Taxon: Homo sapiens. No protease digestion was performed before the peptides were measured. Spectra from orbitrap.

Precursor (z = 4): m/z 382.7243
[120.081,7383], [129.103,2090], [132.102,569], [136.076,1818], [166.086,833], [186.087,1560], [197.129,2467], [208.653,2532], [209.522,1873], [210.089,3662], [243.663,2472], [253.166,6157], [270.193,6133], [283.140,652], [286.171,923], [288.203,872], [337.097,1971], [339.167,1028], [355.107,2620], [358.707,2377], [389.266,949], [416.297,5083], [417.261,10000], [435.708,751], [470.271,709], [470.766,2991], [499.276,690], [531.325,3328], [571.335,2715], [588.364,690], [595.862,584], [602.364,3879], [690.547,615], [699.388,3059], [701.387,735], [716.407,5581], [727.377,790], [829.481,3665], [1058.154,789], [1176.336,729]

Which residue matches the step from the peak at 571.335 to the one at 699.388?
Delta = 128.053; match: glutamine (Q) (residue mass 128.059).

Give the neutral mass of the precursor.
The neutral mass is 1526.868 Da, from (m/z − 1.00728) × 4.

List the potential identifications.
  LRFPGQLNADLRK (prob. 0.99)

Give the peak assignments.
416.297	y3
208.653	y3++
531.325	y4
602.364	y5
716.407	y6
358.707	y6++
829.481	y7
270.193	b2
417.261	b3
571.335	b5
286.171	b5++
699.388	b6
129.103	y1-H2O
470.271	y8-H2O++
470.766	y8-NH3++
253.166	b2-NH3
389.266	a3
186.087	internal GQ
283.140	internal PGQ
120.081	immonium F

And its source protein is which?
Tubulin beta-3 chain (TUBB3, Q13509), residues 240 to 252; the same sequence is also encoded elsewhere (other genes: 9).

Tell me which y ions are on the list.
y3, y4, y5, y6 and y7.

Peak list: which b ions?
b2, b3, b5 and b6.